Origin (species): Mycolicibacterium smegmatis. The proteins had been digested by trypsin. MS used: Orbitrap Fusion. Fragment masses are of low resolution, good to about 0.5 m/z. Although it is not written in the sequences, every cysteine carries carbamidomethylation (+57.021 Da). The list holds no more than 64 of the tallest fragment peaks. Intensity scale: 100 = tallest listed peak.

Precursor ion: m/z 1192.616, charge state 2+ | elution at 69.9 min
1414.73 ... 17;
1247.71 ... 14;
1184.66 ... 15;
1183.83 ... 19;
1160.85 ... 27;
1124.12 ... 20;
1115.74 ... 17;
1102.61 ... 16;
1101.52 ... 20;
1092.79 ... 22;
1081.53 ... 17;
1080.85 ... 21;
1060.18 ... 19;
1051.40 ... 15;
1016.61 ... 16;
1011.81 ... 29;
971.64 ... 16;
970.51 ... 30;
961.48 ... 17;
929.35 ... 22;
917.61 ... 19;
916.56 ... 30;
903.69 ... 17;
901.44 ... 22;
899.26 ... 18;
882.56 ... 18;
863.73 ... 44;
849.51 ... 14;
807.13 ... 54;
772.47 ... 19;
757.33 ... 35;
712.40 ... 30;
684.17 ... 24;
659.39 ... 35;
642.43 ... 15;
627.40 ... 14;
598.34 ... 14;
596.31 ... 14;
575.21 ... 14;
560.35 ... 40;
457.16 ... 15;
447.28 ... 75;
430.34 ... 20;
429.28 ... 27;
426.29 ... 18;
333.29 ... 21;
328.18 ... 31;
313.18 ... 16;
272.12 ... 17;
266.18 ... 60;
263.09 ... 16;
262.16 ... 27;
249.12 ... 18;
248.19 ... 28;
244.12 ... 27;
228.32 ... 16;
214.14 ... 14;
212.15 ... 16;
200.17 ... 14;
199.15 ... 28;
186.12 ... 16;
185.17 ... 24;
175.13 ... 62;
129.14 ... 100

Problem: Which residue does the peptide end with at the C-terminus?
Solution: Lysine [K].

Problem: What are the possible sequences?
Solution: HKPTFTPNVDGGDFVIVINADK, 99%

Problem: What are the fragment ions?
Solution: y1-H2O at 129.14 | y2-H2O at 244.12 | b2-H2O at 248.19 | y2 at 262.16 | b2 at 266.18 | y3 at 333.29 | y4-H2O at 429.28 | y4 at 447.28 | y5 at 560.35 | y6-NH3 at 642.43 | y6 at 659.39 | b6 at 712.40 | b14^2+ at 757.33 | y7 at 772.47 | b15^2+ at 807.13 | b16^2+ at 863.73 | y19^2+ at 1011.81 | y20^2+ at 1060.18 | y21^2+ at 1124.12 | prec-H2O^2+ at 1183.83 | y12 at 1247.71

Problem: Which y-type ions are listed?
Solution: y2, y3, y4, y5, y6, y7, y12, y19, y20 and y21.

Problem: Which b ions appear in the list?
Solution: b2, b6, b14, b15 and b16.

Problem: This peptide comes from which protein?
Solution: Large ribosomal subunit protein uL13 (rplM, A0QSP8), residues 40 to 61.

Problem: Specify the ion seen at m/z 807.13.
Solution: The peak at m/z 807.13 comes from b15^2+, that is, the first 15 residues (HKPTFTPNVDGGDFV), charge 2+.